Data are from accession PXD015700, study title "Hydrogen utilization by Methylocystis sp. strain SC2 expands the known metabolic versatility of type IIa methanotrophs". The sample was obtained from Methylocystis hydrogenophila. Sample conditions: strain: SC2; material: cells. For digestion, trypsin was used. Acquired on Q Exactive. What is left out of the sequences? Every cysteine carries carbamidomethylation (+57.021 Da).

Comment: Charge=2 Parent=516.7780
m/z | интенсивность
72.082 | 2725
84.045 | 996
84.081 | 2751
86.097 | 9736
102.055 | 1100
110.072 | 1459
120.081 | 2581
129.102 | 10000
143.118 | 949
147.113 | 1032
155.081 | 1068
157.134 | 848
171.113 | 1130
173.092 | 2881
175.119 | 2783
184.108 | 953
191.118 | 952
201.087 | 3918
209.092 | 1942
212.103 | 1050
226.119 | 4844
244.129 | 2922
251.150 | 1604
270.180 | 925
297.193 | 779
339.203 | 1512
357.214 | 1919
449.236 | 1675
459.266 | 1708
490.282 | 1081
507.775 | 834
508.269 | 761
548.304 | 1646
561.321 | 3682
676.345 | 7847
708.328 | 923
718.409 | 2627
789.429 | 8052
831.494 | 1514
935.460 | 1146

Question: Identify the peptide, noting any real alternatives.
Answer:
1. DKLDAMLAR	very high

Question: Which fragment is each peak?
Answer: 86.10: L/I immonium; 789.43: y7; 676.35: y6; 226.12: b2-H2O; 561.32: y5; 244.13: b2; 175.12: y1; 84.08: K-NH3 immonium; 357.21: b3; 459.27: y8 2+; 339.20: b3-H2O; 490.28: y4; 507.78: p-H2O 2+; 508.27: p-NH3 2+

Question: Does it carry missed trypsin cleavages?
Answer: Yes; the enzyme missed 1, after K2.